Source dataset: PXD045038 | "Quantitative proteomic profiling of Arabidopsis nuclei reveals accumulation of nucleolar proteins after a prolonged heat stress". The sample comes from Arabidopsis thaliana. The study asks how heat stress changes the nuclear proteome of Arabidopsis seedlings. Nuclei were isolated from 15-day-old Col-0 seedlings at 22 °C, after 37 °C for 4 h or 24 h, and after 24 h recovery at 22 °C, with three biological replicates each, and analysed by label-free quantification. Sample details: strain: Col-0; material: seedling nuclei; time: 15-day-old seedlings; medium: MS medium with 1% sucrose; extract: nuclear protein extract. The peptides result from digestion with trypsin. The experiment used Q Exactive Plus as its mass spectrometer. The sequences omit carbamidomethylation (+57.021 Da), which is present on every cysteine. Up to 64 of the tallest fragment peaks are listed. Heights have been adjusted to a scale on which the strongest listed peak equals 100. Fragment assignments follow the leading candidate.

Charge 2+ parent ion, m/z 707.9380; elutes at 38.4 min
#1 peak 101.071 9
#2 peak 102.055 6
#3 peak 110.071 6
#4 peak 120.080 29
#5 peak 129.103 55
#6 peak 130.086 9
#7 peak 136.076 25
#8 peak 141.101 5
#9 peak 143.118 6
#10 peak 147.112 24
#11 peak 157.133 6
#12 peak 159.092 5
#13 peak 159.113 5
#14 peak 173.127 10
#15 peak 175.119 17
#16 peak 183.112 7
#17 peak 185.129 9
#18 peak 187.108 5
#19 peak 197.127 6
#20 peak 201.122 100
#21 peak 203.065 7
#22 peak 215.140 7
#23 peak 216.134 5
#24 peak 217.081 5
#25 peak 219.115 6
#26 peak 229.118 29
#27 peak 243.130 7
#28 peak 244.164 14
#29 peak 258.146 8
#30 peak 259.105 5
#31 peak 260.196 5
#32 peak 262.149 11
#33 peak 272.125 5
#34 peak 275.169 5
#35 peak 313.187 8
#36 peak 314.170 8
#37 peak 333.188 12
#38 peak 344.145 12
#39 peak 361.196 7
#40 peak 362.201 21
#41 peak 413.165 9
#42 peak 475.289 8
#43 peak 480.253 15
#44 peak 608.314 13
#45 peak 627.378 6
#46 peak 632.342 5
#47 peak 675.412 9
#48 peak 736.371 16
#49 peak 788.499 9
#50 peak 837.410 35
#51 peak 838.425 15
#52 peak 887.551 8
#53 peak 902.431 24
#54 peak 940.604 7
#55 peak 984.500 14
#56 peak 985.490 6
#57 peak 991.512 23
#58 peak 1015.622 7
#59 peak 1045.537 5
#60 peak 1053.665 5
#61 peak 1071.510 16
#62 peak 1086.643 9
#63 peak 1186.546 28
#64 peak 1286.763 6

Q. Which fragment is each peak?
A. {"147.112": "y(1) +K", "275.169": "y(2) +Q", "362.201": "y(3) +S", "475.289": "y(4) +I", "675.412": "y(6) +TV", "788.499": "y(7) +L", "887.551": "y(8) +V", "1015.622": "y(9) +Q", "1086.643": "y(10) +A", "1286.763": "y(12) +SI", "216.134": "b(2) +KS", "627.378": "b(6)", "1053.665": "b(10)", "129.103": "y(1)-H2O", "130.086": "y(1)-NH3", "258.146": "y(2)-NH3", "101.071": "imm(Q)"}

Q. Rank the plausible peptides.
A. KSIAQVLTVISQK - 0.99
Probable second peptide in the scan: DIDSFTQQFASR (2+, m/z 707.84): y(1) 175.119, b(2) 229.118, y(2) 262.149, y(3) 333.188, b(3) 344.145, y(4) 480.253, y(5) 608.314, y(6) 736.371, y(9) 1071.510, y(10) 1186.546